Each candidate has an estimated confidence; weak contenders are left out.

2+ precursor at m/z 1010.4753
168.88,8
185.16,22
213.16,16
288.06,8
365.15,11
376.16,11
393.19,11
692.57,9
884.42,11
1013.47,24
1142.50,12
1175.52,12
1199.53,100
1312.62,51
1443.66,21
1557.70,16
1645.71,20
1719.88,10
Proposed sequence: VLYSNMLGEENTYLW[+31.9898]R
Est. probability: 90%
Other possibilities: none in contention
Precursor error: -2.3 ppm
Protein: Solute carrier family 25 member 3 (SLC25A3, Q00325)
Precursor neutral mass: 2018.936 Da
Order not shown by the fragments: V1-L2, Y3-S4, N11-L14, W15-R16
Annotated peaks:
mz,ion
185.16,a2
213.16,b2
365.15,internal-YSN
376.16,y2-NH3
393.19,y2
884.42,y6
1013.47,y7
1142.50,y8
1199.53,y9
1312.62,y10
1443.66,y11
1557.70,y12

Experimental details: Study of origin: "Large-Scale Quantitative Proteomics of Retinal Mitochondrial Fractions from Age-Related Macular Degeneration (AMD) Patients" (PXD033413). In terms of species, the sample is from Homo sapiens. Experimental condition: material: retinal pigment epithelium, organelle-enriched fraction; clinical group: early AMD (Minnesota Grading System stage 2). Digestion enzyme: trypsin. Acquisition instrument: Orbitrap Fusion Lumos.